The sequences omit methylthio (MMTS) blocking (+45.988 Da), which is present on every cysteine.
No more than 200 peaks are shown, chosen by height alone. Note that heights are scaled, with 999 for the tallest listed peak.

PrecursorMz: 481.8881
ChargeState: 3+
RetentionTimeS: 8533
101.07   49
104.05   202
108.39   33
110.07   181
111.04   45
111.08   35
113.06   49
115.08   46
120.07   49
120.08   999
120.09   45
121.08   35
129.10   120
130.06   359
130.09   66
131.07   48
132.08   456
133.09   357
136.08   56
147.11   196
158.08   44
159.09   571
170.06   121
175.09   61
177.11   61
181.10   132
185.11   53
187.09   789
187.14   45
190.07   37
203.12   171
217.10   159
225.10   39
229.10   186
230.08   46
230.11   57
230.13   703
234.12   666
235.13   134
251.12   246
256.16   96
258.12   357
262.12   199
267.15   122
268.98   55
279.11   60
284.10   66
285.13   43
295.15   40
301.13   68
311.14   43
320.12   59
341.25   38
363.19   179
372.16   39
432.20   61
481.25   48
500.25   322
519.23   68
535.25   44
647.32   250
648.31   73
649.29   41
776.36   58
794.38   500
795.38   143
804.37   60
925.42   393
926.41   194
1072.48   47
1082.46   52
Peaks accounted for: 104.05 (imm M), 110.07 (imm H), 120.08 (imm F), 121.08 (imm F M+1), 129.10 (y1-H2O), 130.06 (y2-NH3++), 130.09 (y1-NH3), 147.11 (y1), 159.09 (imm W), 225.10 (HS internal), 230.13 (a2), 234.12 (NF-CO internal), 235.13 (NF-CO internal M+1), 251.12 (FM-CO internal), 258.12 (b2), 262.12 (NF internal), 279.11 (FM internal), 285.13 (FH internal), 301.13 (WN internal), 363.19 (y3), 372.16 (b3), 432.20 (FFH internal), 500.25 (y4), 519.23 (b4), 647.32 (y5), 776.36 (y6-H2O), 794.38 (y6), 795.38 (y6 M+1), 925.42 (y7), 1072.48 (y8)
Proposed sequence: AWNFMFFHSEK
Chance of being right: 0.99
Intensity explained: 63%
Cleavages seen: 8 of 10
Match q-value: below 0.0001
From protein: Ceramide-binding protein SVF1 (SVF1, Q05515)
Protein's organism: Saccharomyces cerevisiae
Measured neutral mass: 1442.642 Da

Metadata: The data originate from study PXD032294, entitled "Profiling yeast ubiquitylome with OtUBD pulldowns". The biological material was derived from Saccharomyces cerevisiae. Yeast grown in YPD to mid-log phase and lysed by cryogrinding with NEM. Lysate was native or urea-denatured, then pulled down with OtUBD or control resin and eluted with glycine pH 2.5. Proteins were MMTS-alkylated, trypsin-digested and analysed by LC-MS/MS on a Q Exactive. The sample: material: whole cell lysate, affinity pulldown eluate; medium: YPD; time: mid-exponential phase. Enzyme used for proteolysis: trypsin. Which instrument? Q Exactive.